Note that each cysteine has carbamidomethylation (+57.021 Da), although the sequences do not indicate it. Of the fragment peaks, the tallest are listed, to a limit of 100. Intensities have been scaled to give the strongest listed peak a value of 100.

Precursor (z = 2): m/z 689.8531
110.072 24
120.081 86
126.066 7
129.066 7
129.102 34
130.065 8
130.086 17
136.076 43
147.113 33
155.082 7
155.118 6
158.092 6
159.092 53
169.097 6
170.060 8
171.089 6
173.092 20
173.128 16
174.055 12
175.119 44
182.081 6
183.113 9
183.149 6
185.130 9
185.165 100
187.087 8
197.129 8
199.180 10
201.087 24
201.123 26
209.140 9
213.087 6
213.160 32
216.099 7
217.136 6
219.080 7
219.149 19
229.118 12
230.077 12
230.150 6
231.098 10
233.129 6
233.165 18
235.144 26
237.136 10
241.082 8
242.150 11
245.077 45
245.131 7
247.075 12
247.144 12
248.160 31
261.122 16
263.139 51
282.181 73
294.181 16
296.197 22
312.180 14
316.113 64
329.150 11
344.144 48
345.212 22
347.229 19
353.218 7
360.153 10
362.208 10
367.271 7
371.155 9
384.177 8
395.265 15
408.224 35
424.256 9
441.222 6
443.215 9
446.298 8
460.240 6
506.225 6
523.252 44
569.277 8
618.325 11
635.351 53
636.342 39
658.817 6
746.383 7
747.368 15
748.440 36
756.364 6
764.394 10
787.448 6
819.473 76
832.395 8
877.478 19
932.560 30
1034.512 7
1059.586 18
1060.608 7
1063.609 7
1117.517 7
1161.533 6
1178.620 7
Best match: AEDMLALPYVTR
ID confidence: almost certain, 99%
Competing matches: none
Monoisotopic mass: 1377.6962 Da; Error: -3.3 ppm; Intensity explained: 27%; Bond coverage: 7 of 11; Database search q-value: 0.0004; Species: Spodoptera frugiperda; Measured neutral mass: 1377.692 Da
Ions assigned: y7 = 819.473, ALP internal = 282.181, b3 = 316.113, y5 = 635.351, y1 = 175.119, Imm-Y = 136.076, y6 = 748.440, y8 = 932.560, b2 = 201.087, a2 = 173.092, LALP internal = 395.265, y5-NH3 = 618.325, y10 = 1178.620, y9 = 1063.609, y1-NH3 = 158.092

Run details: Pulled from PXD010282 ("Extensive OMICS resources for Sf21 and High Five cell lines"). Organisms in this study: Spodoptera frugiperda and Trichoplusia ni. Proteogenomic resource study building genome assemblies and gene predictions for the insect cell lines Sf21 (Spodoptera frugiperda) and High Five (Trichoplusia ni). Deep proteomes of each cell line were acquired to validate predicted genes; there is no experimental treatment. Proteolysis: trypsin. Fragment m/z values are singly charged equivalents where a charge could be assigned, and as recorded otherwise.